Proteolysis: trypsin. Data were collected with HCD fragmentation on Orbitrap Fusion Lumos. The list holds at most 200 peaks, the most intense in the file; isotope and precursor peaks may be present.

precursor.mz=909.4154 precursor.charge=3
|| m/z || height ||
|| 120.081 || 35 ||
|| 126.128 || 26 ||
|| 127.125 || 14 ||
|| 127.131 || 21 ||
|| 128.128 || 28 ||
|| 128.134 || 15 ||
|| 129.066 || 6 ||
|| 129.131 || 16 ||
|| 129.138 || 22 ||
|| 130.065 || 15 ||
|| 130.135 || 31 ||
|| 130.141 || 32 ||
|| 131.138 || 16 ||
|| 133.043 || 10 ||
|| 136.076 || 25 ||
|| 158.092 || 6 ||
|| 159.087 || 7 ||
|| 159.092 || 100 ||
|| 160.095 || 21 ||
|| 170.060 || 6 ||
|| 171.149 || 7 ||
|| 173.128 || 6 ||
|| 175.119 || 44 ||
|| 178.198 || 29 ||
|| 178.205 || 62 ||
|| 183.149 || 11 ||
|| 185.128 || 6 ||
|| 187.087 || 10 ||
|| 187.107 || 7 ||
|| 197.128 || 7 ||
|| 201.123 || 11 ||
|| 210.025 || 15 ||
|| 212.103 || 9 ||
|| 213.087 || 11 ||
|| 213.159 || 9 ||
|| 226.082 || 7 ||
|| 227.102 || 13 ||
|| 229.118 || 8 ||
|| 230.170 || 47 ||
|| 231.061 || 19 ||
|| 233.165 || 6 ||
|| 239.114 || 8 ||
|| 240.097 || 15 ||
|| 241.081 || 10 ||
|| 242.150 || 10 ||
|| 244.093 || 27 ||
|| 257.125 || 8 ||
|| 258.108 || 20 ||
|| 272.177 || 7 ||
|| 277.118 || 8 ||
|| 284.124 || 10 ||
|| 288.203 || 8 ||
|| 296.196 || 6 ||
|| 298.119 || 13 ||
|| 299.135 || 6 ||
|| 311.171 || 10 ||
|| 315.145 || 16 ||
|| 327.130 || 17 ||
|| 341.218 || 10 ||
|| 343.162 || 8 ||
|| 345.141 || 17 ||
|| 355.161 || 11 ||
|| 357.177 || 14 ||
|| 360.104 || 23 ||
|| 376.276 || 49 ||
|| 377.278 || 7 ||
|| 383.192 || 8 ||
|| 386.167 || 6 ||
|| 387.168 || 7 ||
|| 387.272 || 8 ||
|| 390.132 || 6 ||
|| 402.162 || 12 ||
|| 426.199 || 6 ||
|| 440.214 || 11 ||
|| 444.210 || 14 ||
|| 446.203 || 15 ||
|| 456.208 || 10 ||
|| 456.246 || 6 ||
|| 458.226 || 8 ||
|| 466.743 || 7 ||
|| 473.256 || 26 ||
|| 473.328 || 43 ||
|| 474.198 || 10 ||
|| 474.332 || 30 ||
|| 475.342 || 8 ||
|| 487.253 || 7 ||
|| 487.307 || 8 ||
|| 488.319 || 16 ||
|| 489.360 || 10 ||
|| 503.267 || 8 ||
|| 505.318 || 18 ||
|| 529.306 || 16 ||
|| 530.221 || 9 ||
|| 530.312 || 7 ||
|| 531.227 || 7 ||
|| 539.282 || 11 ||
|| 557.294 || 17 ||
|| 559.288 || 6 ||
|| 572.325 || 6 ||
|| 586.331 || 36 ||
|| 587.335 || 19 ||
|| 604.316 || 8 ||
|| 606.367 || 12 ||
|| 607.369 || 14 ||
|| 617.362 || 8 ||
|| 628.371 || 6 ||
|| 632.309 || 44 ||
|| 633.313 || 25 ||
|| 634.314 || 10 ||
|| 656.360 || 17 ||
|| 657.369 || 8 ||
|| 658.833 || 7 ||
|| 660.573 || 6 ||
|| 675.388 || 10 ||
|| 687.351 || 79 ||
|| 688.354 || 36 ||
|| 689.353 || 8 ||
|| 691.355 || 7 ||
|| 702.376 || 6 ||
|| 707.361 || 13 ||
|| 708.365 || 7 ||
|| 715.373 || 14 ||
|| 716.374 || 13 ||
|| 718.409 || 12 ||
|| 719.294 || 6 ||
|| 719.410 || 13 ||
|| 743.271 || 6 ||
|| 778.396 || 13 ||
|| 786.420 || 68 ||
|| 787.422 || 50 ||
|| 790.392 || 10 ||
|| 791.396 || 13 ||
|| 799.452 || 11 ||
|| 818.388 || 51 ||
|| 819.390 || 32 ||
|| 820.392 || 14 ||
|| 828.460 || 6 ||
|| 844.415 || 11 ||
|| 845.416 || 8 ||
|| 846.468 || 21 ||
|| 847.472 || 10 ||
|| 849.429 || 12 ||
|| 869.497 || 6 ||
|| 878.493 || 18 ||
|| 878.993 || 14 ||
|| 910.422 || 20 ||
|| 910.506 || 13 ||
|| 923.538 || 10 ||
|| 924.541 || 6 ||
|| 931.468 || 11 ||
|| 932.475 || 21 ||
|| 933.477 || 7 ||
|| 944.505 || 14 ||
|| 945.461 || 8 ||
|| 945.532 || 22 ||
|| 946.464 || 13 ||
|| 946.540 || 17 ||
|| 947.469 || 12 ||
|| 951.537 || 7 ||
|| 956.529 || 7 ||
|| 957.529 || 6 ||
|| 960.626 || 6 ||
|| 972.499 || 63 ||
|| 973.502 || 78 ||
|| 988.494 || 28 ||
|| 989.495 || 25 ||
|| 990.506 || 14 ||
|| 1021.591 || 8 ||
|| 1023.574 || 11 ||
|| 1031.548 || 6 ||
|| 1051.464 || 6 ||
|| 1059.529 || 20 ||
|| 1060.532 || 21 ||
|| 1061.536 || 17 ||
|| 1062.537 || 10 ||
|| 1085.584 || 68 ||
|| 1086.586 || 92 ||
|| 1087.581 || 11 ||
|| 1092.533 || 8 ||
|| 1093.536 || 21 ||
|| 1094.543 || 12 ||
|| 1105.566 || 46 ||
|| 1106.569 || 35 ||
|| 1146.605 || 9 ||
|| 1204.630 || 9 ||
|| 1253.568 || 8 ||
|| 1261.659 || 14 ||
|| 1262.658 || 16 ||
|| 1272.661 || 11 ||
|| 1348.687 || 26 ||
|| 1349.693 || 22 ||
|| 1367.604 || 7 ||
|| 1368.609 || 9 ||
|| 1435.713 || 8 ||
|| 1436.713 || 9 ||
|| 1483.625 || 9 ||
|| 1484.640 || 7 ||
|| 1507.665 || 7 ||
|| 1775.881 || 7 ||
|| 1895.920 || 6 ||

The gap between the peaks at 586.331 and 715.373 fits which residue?
Measured gap 129.042 versus residue mass 129.043: a match to glutamate (E).

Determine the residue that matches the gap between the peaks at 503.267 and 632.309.
A gap of 129.042 fits glutamate (E), residue mass 129.043.

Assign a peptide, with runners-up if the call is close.
* [+229.1629]-DTGEWLGAWDNC[+57.0215]FTEEGPSAVR	99%

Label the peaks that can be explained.
immonium F = 120.081; reporter = 126.128; reporter = 127.125; reporter = 127.131; reporter = 128.128; reporter = 128.134; reporter = 129.131; reporter = 129.138; reporter = 130.135; reporter = 130.141; reporter = 131.138; immonium C(cam) = 133.043; y1-17 = 158.092; immonium W = 159.092; immonium W 13C = 160.095; y1 = 175.119; whole tag = 230.170; b3 = 503.267; y5 = 529.306; y5 13C = 530.312; y6 = 586.331; y6 13C = 587.335; a4 = 604.316; b4 = 632.309; b4 13C = 633.313; b4 13C2 = 634.314; y7 = 715.373; a5 = 790.392; b5 = 818.388; b5 13C = 819.390; b5 13C2 = 820.392; y8 = 844.415; y8 13C = 845.416; b6 = 931.468; y9 = 945.461; b7 = 988.494; b7 13C = 989.495; b7 13C2 = 990.506; b8 = 1059.529; b8 13C = 1060.532; b8 13C2 = 1061.536; b8 13C3 = 1062.537; y10 = 1092.533

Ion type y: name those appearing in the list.
y1, y5, y6, y7, y8, y9 and y10.

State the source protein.
NHL repeat-containing protein 3 (Nhlrc3, Q8CCH2), residues 243 to 264.